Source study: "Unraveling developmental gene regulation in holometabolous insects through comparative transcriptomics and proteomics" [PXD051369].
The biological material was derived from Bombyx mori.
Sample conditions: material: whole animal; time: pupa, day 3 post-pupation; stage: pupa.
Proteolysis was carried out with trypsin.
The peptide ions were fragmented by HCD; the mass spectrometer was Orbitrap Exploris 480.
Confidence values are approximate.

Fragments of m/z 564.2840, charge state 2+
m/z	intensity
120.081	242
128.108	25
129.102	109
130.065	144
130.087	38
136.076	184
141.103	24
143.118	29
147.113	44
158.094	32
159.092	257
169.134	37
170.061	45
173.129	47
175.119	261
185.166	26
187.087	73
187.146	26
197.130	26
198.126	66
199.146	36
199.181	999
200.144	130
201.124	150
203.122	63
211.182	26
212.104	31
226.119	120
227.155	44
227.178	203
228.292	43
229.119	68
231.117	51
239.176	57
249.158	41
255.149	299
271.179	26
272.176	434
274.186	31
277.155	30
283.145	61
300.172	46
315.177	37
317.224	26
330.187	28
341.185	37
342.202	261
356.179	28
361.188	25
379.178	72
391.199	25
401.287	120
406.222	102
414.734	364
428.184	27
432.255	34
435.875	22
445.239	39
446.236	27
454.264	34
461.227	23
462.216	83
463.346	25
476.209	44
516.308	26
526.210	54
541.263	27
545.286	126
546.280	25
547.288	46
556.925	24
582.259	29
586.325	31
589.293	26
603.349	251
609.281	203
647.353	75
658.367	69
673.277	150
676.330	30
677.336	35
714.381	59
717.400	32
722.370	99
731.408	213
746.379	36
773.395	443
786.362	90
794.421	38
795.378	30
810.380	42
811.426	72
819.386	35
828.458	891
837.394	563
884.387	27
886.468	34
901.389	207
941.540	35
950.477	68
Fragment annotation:
175.119,y1
379.178,y3
526.210,y4
673.277,y5
786.362,y6
901.389,y7
227.178,b2
342.202,b3
158.094,y1-NH3
315.177,y3-CH4SO
462.216,y4-CH4SO
609.281,y5-CH4SO
722.370,y6-CH4SO
837.394,y7-CH4SO
950.477,y8-CH4SO
199.181,a2
120.081,imm. F
Assignment: LIDIFM(+15.99)GM(+15.99)R
Reliability: secure
Competing matches: none
Modified residues: oxidation on M6 and oxidation on M8 | Theoretical neutral mass: 1126.5515 Da | Precursor mass error: +1.7 ppm | Matched intensity: 35%